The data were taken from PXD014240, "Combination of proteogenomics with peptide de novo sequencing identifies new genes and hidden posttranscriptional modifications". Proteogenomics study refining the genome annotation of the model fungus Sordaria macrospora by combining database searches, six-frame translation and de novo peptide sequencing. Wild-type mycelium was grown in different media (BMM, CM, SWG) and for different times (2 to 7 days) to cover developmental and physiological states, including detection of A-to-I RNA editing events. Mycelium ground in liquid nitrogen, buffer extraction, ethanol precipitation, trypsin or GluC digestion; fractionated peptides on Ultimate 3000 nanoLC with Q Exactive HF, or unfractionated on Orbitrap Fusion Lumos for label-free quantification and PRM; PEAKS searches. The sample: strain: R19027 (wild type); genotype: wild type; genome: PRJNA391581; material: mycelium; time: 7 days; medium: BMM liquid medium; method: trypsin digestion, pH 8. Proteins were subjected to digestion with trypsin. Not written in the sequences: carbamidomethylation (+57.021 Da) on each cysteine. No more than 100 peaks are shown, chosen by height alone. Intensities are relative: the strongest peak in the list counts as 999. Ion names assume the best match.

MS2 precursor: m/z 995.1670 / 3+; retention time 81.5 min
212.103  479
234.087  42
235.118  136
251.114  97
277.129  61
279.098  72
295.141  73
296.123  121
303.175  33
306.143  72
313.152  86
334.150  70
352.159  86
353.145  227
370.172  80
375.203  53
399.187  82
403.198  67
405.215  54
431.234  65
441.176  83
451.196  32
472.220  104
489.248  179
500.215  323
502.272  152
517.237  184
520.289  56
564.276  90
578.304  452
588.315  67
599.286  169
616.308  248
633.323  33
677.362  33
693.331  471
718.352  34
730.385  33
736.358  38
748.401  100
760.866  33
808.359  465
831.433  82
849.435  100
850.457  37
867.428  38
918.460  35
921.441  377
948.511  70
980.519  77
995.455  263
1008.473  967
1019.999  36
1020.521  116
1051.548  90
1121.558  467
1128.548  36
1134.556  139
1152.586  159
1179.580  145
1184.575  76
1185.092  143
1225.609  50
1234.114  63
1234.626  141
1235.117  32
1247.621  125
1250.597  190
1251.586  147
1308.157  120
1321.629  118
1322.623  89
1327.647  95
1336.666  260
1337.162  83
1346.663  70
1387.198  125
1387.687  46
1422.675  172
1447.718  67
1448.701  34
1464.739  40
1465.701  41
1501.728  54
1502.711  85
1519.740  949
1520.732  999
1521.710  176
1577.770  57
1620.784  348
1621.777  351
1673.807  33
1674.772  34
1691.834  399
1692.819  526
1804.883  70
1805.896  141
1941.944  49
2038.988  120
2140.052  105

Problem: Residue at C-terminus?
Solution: The residue is arginine (R).

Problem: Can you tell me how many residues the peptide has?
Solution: 27 residues.

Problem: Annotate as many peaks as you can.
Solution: 212.103 (b2), 235.118 (int PH), 295.141 (b3-H2O), 296.123 (b3-NH3), 303.175 (y2), 306.143 (int TGF), 313.152 (b3), 352.159 (b4-H2O), 353.145 (b4-NH3), 370.172 (b4), 399.187 (int PTAE), 403.198 (int PTGF), 405.215 (int TGFV), 431.234 (y3), 451.196 (int DTPH), 500.215 (b5-NH3), 517.237 (b5), 520.289 (int PHLAT), 578.304 (y4), 588.315 (a6), 599.286 (b6-NH3), 616.308 (b6), 693.331 (y5), 808.359 (y6), 867.428 (b17 2+), 921.441 (y7), 1008.473 (y8), 1019.999 (y18 2+), 1121.558 (y9), 1179.580 (b11), 1184.575 (y21 2+), 1225.609 (y22-NH3 2+), 1234.114 (y22 2+), 1250.597 (y10), 1321.629 (y11), 1322.623 (y11 M+1), 1327.647 (y24-NH3 2+), 1346.663 (b13-NH3), 1422.675 (y12), 1447.718 (b14-NH3), 1464.739 (b14), 1501.728 (y13-H2O), 1502.711 (y13-NH3), 1519.740 (y13), 1520.732 (y13 M+1), 1620.784 (y14), 1621.777 (y14 M+1), 1673.807 (y15-H2O), 1674.772 (y15-NH3), 1691.834 (y15), 1804.883 (y16), 1805.896 (y16 M+1), 1941.944 (y17), 2038.988 (y18), 2140.052 (y19)

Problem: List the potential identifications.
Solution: NPTGFVIDTPHLATPTAELSLDDFQQR
How sure: 99%

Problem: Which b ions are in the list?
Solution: b2, b3, b4, b5, b6, b11, b14 and b17.

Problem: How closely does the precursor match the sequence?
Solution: The theoretical m/z is 995.1647, which gives an error of +2.3 ppm.